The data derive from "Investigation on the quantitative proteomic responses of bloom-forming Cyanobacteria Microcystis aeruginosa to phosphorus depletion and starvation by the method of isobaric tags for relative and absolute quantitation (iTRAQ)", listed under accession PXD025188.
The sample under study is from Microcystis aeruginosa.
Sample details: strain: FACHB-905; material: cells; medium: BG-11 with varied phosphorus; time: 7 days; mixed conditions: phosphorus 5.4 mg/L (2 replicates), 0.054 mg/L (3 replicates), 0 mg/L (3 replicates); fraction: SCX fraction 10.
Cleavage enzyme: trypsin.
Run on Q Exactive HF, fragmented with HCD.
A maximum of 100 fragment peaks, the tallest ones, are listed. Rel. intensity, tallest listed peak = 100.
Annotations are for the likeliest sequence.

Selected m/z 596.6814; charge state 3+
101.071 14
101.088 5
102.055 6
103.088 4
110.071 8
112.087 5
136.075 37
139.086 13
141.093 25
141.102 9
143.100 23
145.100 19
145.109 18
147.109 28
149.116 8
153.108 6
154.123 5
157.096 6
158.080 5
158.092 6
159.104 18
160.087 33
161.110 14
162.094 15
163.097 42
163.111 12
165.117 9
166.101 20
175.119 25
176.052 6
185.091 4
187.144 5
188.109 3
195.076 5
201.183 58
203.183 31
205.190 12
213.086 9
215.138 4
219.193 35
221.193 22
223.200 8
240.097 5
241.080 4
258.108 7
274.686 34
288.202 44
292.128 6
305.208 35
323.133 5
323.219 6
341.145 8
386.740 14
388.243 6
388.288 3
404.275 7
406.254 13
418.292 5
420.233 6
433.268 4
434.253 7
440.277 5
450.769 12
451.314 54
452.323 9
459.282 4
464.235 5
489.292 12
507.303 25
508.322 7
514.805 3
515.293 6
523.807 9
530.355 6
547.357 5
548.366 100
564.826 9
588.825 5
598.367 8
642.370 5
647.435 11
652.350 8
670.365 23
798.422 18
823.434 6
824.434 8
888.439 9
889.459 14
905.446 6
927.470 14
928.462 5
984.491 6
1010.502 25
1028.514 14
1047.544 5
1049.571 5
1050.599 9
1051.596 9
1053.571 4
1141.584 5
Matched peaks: y1 +K[iTRAQ8plex] (451.314) | y2 +P (548.366) | y2++ (274.686) | y3 +V (647.435) | b1 +[iTRAQ8plex]-T (406.254) | b2 +T (507.303) | b3 +Y (670.365) | b4 +Q (798.422) | b5 +E (927.470) | b6 +T (1028.514) | b7 +I (1141.584) | y2-H2O (530.355) | b2-H2O (489.292) | b3-H2O (652.350) | b6-H2O (1010.502) | a3 (642.370) | imm(Q) (101.071) | imm(E) (102.055) | imm(Y) (136.075) | whole tag (305.208)
Peptide matches:
1. [iTRAQ8plex]-TTYQETIVPK[iTRAQ8plex] [confident]
Calculated mass: 1787.0290 Da; Precursor mass error: -3.7 ppm; Backbone bonds with an ion: 9 of 9; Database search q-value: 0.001; From protein: Large ribosomal subunit protein uL5 (rplE, B0JHZ1); Position in protein: 7-16; Organism: Microcystis aeruginosa; Observed mass: 1787.022 Da